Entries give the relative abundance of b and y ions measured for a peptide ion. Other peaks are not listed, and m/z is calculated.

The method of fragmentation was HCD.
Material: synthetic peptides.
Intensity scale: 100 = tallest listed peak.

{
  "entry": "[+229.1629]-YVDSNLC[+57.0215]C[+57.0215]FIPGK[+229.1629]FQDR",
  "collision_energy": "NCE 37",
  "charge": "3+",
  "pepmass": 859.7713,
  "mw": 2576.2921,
  "mz": [175.119, 290.146, 393.234, 418.204, 492.302, 538.806, 565.273, 595.348, 607.329, 668.882, 694.361, 748.898, 808.404, 885.455, 921.488, 979.552, 985.993, 1043.506, 1076.605, 1081.519, 1093.040, 1189.689, 1202.098, 1241.549, 1336.757, 1388.618, 1496.788],
  "intensity": [48, 5, 34, 5, 17, 59, 9, 10, 54, 5, 19, 7, 82, 5, 50, 10, 11, 6, 100, 15, 6, 11, 10, 11, 5, 6, 6],
  "annotation": ["y1", "y2", "b1", "y3", "b2", "y7^2", "y4", "y8^2", "b3", "y9^2", "b4", "y10^2", "b5", "y12^2", "b6", "y6", "y14^2", "y15^2", "y7", "b7", "y16^2", "y8", "b16^2", "b8", "y9", "b9", "y10"]
}

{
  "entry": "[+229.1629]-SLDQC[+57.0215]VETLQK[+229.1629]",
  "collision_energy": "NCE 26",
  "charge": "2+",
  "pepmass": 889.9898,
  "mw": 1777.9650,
  "mz": [317.202, 376.276, 430.286, 504.334, 545.313, 617.418, 673.372, 718.466, 833.402, 847.509, 932.471, 946.577, 1061.513, 1106.608, 1162.561, 1234.666, 1275.645, 1349.693, 1403.704, 1462.777],
  "intensity": [18, 38, 17, 31, 100, 15, 15, 26, 16, 24, 16, 12, 19, 12, 11, 44, 11, 11, 11, 7],
  "annotation": ["b1", "y1", "b2", "y2", "b3", "y3", "b4", "y4", "b5", "y5", "b6", "y6", "b7", "y7", "b8", "y8", "b9", "y9", "b10", "y10"]
}

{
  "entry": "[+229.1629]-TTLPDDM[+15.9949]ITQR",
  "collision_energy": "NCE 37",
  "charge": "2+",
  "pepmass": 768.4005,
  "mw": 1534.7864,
  "mz": [175.119, 303.178, 331.218, 404.225, 432.266, 545.350, 664.345, 757.429, 779.372, 872.456, 991.451, 1019.492, 1361.682],
  "intensity": [71, 17, 38, 6, 69, 100, 12, 44, 8, 99, 13, 15, 8],
  "annotation": ["y1", "y2", "b1", "y3", "b2", "b3", "y5", "b5", "y6", "b6", "y8", "b7", "b10"]
}

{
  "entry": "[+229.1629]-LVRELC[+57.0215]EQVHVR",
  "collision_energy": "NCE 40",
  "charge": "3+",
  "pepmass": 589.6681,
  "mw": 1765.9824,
  "mz": [175.119, 206.127, 274.187, 299.716, 343.254, 364.237, 411.246, 420.779, 442.323, 500.794, 510.315, 565.315, 629.345, 638.373, 663.341, 678.879, 712.875, 747.408, 767.416, 927.447, 1040.531, 1129.624, 1169.573, 1257.682, 1356.751],
  "intensity": [95, 6, 17, 10, 27, 5, 26, 4, 19, 7, 19, 31, 100, 26, 2, 31, 7, 8, 20, 29, 14, 12, 13, 16, 8],
  "annotation": ["y1", "y3^2", "y2", "b3^2", "b1", "b4^2", "y3", "b5^2", "b2", "b6^2", "y4", "b7^2", "b8^2", "y5", "y10^2", "b9^2", "y11^2", "b10^2", "y6", "y7", "y8", "b7", "y9", "b8", "b9"]
}

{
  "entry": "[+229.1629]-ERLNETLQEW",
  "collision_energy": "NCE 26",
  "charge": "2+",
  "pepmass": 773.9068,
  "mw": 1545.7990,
  "mz": [205.097, 334.140, 359.213, 436.245, 462.198, 486.769, 515.314, 543.311, 575.282, 607.341, 671.862, 742.441, 871.484, 972.531, 1085.615, 1188.601, 1213.674, 1342.716],
  "intensity": [10, 3, 2, 4, 3, 3, 1, 8, 1, 38, 100, 2, 5, 4, 12, 2, 14, 8],
  "annotation": ["y1", "y2", "b1", "b5^2", "y3", "b6^2", "b2", "b7^2", "y4", "b8^2", "b9^2", "b4", "b5", "b6", "b7", "y9", "b8", "b9"]
}

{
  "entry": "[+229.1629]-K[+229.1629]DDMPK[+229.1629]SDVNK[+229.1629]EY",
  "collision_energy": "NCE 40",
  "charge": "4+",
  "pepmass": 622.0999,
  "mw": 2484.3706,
  "mz": [182.081, 294.218, 351.731, 409.245, 468.283, 474.765, 497.293, 523.291, 535.636, 568.658, 587.428, 606.673, 668.382, 701.920, 702.455, 720.909, 769.435, 782.425, 802.950, 817.482, 834.955, 852.484, 881.493, 892.469, 909.505, 948.522, 996.520, 1083.552],
  "intensity": [2, 3, 31, 100, 2, 10, 1, 2, 42, 1, 2, 4, 10, 1, 4, 2, 11, 11, 8, 14, 11, 1, 15, 4, 3, 4, 5, 5],
  "annotation": ["y1", "b1^2", "b2^2", "b3^2", "b6^3", "b4^2", "b7^3", "b5^2", "b8^3", "b9^3", "b1", "b10^3", "y3", "b6^2", "b2", "y8^2", "y9^2", "y4", "b8^2", "b3", "y10^2", "b9^2", "y5", "y11^2", "b10^2", "b4", "y6", "y7"]
}

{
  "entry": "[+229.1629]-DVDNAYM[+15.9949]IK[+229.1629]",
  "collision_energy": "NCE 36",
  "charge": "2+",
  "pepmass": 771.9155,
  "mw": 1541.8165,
  "mz": [345.197, 376.276, 444.266, 489.360, 559.292, 636.395, 673.335, 744.373, 799.459, 870.496, 907.436, 984.539, 1054.471, 1099.566, 1167.555, 1198.634],
  "intensity": [57, 69, 23, 31, 100, 6, 35, 58, 10, 2, 44, 14, 13, 5, 6, 4],
  "annotation": ["b1", "y1", "b2", "y2", "b3", "y3", "b4", "b5", "y4", "y5", "b6", "y6", "b7", "y7", "b8", "y8"]
}

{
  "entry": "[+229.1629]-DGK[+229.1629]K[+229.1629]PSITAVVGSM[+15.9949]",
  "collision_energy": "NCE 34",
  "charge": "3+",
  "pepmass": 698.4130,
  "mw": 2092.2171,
  "mz": [166.053, 253.085, 310.107, 345.197, 409.175, 558.871, 607.397, 650.913, 707.455, 757.979, 759.477, 793.498, 843.032, 892.566, 921.077, 964.593, 1116.734],
  "intensity": [95, 45, 19, 20, 10, 14, 5, 16, 23, 57, 4, 100, 58, 15, 9, 3, 2],
  "annotation": ["y1", "y2", "y3", "b1", "y4", "b4^2", "b5^2", "b6^2", "b7^2", "b8^2", "b3", "b9^2", "b10^2", "b11^2", "b12^2", "b13^2", "b4"]
}

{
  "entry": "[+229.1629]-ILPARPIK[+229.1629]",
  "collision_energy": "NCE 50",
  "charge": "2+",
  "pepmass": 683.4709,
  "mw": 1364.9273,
  "mz": [343.254, 376.276, 456.338, 489.360, 586.413, 624.428, 780.529, 910.604, 1023.688],
  "intensity": [100, 48, 60, 4, 42, 5, 3, 6, 4],
  "annotation": ["b1", "y1", "b2", "y2", "y3", "b4", "b5", "y6", "y7"]
}

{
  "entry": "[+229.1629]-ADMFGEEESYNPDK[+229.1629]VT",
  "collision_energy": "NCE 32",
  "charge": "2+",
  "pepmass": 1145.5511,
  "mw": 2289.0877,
  "mz": [301.207, 416.234, 547.275, 576.392, 691.419, 694.343, 751.365, 788.472, 880.407, 902.514, 1009.450, 1036.488, 1065.578, 1086.022, 1138.492, 1152.610, 1225.524, 1281.652, 1388.588, 1410.695, 1502.631, 1596.759, 1714.710],
  "intensity": [28, 100, 36, 100, 3, 29, 10, 64, 20, 20, 18, 33, 7, 30, 17, 12, 8, 4, 5, 5, 13, 5, 7],
  "annotation": ["b1", "b2", "b3", "y3", "y4", "b4", "b5", "y5", "b6", "y6", "b7", "b14^2", "y7", "b15^2", "b8", "y8", "b9", "y9", "b10", "y10", "b11", "y12", "b13"]
}

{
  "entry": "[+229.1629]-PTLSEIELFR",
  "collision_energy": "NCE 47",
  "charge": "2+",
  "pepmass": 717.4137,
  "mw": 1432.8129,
  "mz": [175.119, 322.187, 327.223, 428.271, 435.271, 541.355, 564.314, 628.387, 677.398, 757.429, 806.441, 870.513, 893.473, 999.556, 1006.557, 1107.604],
  "intensity": [100, 18, 2, 29, 31, 18, 5, 21, 12, 49, 3, 10, 5, 9, 3, 2],
  "annotation": ["y1", "y2", "b1", "b2", "y3", "b3", "y4", "b4", "y5", "b5", "y6", "b6", "y7", "b7", "y8", "y9"]
}

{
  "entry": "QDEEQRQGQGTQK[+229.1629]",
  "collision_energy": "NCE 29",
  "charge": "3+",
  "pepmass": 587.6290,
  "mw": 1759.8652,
  "mz": [244.093, 252.671, 303.195, 376.276, 504.334, 550.242, 566.325, 605.382, 630.354, 662.403, 694.876, 759.397, 816.911, 847.484],
  "intensity": [24, 21, 12, 82, 100, 12, 43, 38, 46, 86, 62, 78, 49, 10],
  "annotation": ["b2", "y2^2", "y3^2", "y1", "y2", "b9^2", "y8^2", "y3", "y9^2", "y4", "y10^2", "y11^2", "y12^2", "y6"]
}

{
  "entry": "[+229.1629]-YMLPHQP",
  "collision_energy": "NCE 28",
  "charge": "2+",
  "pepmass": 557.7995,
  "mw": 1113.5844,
  "mz": [244.129, 393.234, 436.239, 478.241, 500.268, 524.274, 637.358, 734.411, 871.470],
  "intensity": [3, 1, 45, 2, 100, 4, 23, 3, 15],
  "annotation": ["y2", "b1", "b5^2", "y4", "b6^2", "b2", "b3", "b4", "b5"]
}

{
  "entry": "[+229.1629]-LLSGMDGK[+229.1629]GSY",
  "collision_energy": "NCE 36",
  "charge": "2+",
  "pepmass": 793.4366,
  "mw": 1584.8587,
  "mz": [182.081, 343.254, 456.338, 543.370, 600.392, 630.873, 659.384, 683.393, 702.900, 731.432, 740.414, 846.459, 855.441, 903.481, 986.481, 1043.503, 1130.535, 1243.619],
  "intensity": [2, 70, 41, 20, 16, 13, 7, 7, 17, 10, 100, 72, 18, 6, 8, 30, 50, 46],
  "annotation": ["y1", "b1", "b2", "b3", "b4", "b8^2", "b9^2", "y4", "b10^2", "b5", "y5", "b6", "y6", "b7", "y7", "y8", "y9", "y10"]
}